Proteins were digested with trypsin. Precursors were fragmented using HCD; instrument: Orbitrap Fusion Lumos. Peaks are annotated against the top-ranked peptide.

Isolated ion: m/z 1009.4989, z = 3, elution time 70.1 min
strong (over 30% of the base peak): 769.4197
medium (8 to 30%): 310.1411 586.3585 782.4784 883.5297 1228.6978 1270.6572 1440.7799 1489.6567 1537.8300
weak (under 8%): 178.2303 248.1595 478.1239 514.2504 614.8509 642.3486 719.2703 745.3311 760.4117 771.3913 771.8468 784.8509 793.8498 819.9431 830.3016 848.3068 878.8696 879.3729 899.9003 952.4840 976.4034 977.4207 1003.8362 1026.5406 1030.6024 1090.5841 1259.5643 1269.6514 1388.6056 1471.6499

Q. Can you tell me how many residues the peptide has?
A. The peptide has 27 residues.

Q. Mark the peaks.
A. y2 (248.1595), internal-PPD (310.1411), b4 (478.1239), internal-PSVET (514.2504), y5 (586.3585), y11++ (614.8509), b6 (719.2703), b13++ (745.3311), y14-H2O++ (760.4117), y14++ (769.4197), y7 (782.4784), b14-H2O++ (784.8509), b14++ (793.8498), y15++ (819.9431), b7-H2O (830.3016), b7 (848.3068), y8 (883.5297), b16++ (899.9003), b8 (976.4034), y9 (1030.6024), y11 (1228.6978), b11 (1259.5643), b12 (1388.6056), y13 (1440.7799), b13-H2O (1471.6499), b13 (1489.6567), y14 (1537.8300)

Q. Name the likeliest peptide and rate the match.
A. SN[Deamidated]C[Carbamidomethyl]DQLEKPSVETPPDPTFTPVPIQTK
Reliability: very likely, 95%